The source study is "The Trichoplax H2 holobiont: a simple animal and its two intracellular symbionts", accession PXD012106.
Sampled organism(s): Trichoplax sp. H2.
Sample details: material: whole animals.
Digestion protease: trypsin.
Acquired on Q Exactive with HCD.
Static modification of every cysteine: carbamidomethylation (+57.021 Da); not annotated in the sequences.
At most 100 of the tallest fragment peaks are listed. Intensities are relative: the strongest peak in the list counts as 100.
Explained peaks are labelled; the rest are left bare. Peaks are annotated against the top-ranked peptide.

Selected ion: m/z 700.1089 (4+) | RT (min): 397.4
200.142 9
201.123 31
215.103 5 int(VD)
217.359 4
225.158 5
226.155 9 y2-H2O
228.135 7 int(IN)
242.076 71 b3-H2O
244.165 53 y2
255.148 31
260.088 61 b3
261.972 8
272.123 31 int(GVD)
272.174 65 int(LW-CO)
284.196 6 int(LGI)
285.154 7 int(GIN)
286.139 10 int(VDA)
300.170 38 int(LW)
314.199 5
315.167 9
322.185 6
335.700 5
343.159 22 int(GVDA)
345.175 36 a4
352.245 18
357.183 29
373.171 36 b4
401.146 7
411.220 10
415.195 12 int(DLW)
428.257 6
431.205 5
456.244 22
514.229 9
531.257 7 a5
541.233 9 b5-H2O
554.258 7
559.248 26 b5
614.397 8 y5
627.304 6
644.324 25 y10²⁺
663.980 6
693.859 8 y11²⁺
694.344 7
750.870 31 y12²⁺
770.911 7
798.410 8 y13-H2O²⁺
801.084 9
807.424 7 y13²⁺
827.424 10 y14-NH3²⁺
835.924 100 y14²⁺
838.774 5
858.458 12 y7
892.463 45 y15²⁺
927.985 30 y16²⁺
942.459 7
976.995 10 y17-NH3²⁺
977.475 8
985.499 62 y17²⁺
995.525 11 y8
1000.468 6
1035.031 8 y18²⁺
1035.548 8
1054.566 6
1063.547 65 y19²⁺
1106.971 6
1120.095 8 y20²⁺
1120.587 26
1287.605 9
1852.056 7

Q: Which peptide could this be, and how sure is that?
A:
#1 GSDLWLGVDALGINVYEHEDRLTPK, probability 0.99

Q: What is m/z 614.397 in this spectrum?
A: m/z 614.397: y5, the last 5 residues (RLTPK), charge 1+.

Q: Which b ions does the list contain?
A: b3, b4 and b5.

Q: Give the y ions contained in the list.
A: y2, y5, y7, y8, y10, y11, y12, y13, y14, y15, y16, y17, y18, y19 and y20.